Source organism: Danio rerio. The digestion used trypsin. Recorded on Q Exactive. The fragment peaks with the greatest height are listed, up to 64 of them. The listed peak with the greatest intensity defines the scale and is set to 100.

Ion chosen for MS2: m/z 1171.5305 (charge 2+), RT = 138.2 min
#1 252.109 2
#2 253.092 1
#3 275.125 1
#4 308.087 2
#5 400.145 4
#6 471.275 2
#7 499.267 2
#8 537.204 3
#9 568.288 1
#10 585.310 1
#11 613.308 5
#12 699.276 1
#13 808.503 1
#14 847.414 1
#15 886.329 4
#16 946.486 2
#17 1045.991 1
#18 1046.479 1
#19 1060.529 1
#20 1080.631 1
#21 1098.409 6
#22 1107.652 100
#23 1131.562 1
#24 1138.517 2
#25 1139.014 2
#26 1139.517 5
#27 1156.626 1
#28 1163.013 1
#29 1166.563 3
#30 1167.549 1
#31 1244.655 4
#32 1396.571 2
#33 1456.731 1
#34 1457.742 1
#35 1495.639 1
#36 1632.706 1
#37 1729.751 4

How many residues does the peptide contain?
20 residues in total.

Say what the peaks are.
400.145  y(3)
537.204  y(4)
886.329  y(7)
1098.409  y(9)
1396.571  y(12)
1495.639  y(13)
1632.706  y(14)
1729.751  y(15)
499.267  b(4)
613.308  b(5)
847.414  b(7)
946.486  b(8)
1060.529  b(9)
1131.562  b(10)
1244.655  b(11)
1456.731  b(13)
585.310  a(5)
1163.013  prec-NH3 2+
699.276  PDGYEH internal
1457.742  b(13) isotope

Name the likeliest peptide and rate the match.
{"TLFHNPHVNALPDGYEHHDE": 0.99}